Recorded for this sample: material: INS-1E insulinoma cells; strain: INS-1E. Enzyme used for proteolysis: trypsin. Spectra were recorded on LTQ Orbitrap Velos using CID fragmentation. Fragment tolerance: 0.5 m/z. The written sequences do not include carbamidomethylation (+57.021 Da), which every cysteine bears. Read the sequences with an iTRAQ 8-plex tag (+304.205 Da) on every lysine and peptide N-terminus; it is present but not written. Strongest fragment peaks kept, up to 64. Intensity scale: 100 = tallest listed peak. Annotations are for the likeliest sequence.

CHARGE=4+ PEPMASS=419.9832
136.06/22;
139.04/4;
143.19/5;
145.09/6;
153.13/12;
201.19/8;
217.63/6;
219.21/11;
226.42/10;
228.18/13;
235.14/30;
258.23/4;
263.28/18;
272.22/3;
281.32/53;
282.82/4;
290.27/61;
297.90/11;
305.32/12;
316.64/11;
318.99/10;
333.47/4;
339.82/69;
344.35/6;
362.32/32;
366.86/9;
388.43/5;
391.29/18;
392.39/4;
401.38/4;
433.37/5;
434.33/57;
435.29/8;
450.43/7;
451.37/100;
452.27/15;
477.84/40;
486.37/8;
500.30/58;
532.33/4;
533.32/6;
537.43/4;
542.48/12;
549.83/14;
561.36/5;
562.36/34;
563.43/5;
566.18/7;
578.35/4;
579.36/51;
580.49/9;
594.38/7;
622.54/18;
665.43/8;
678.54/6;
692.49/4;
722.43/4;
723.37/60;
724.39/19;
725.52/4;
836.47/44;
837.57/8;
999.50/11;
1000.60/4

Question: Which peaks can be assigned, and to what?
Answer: y1 +K (451.37), y1²⁺ (226.42), y2 +Q (579.36), y2²⁺ (290.27), y3 +V (678.54), y3²⁺ (339.82), y5²⁺ +LY (477.84), y6²⁺ +E (542.48), y7²⁺ +C (622.54), b1 +E (434.33), b2 +C (594.38), b2²⁺ (297.90), b3 +E (723.37), b3²⁺ (362.32), b4 +L (836.47), b5 +Y (999.50), b5²⁺ (500.30), b6²⁺ +V (549.83), y1-H2O (433.37), y2-H2O (561.36), y2-NH3 (562.36), y6-H2O²⁺ (533.32), immonium Y (136.06), b1 M+1 (435.29), y1 M+1 (452.27), y2-NH3 M+1 (563.43), y2 M+1 (580.49), b3 M+1 (724.39), b4 M+1 (837.57), b5 M+1 (1000.60)

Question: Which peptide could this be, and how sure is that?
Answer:
1) ECELYVQK: high

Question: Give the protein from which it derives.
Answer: cAMP-dependent protein kinase type I-alpha regulatory subunit (Prkar1a, P09456, Rattus norvegicus), residues 17 to 24.